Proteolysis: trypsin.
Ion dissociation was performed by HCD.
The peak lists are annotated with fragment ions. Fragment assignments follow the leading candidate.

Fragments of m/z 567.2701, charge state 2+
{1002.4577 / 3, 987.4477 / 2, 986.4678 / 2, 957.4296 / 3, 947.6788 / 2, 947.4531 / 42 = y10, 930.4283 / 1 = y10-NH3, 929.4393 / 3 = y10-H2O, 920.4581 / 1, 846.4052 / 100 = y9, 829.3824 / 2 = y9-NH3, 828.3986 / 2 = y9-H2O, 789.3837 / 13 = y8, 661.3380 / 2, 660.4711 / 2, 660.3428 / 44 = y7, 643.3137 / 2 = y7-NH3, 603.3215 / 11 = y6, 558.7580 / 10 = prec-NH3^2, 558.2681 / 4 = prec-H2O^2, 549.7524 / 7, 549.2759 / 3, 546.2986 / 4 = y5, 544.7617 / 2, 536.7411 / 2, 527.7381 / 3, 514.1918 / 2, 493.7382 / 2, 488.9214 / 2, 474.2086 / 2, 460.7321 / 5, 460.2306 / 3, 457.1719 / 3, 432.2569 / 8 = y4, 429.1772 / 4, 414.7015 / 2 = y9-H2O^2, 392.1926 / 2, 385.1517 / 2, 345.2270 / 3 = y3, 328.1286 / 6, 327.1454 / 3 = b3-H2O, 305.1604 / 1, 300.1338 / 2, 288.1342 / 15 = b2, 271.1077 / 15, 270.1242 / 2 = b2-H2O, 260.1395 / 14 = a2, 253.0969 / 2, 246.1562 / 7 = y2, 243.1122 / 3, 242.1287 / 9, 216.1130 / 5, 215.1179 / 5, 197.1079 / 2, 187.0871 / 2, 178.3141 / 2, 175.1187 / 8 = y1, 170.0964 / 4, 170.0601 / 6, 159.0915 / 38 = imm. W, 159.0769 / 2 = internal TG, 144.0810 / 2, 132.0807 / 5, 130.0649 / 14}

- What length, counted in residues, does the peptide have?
  Length: 11 residues.

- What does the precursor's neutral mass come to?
  First m/z − 1.00728, then × 2: 1132.526 Da.

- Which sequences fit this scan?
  {"WTGEGGNSVAR": "almost certain"}